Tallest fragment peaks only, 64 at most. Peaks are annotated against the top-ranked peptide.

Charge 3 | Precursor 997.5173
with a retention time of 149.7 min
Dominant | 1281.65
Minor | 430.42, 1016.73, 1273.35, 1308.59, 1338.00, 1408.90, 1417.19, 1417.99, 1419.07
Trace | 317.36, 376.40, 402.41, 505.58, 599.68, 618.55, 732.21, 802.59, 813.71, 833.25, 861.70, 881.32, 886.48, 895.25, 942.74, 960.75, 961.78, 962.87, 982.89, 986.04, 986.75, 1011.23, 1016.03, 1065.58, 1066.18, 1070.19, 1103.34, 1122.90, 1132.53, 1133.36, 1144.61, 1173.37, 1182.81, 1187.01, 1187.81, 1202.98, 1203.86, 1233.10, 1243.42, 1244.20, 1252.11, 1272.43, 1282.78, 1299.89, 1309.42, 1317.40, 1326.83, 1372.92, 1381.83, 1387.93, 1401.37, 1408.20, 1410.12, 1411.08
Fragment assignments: no assignments
Top hit: unassigned
Observed mass: 2989.530 Da

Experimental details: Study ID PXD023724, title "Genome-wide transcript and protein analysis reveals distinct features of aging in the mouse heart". Sample species: Mus musculus. Cross-sectional aging study of hearts from genetically diverse Diversity Outbred mice at 6, 12 and 18 months of age, combining transcriptome and TMT proteome data to find age-related changes and genetic loci modulating them. Ten mice of mixed age and sex were labelled per TMT 10-plex batch, and each batch was fractionated. Sample conditions: strain: Diversity Outbred; material: heart; mixed in run: 10 mice of ages 6, 12 and 18 months, both sexes. Peptides were generated by digestion with trypsin. For these measurements the instrument was Orbitrap Fusion and fragmentation was done by CID. Fragments were measured at unit resolution, so match them within 0.5 m/z.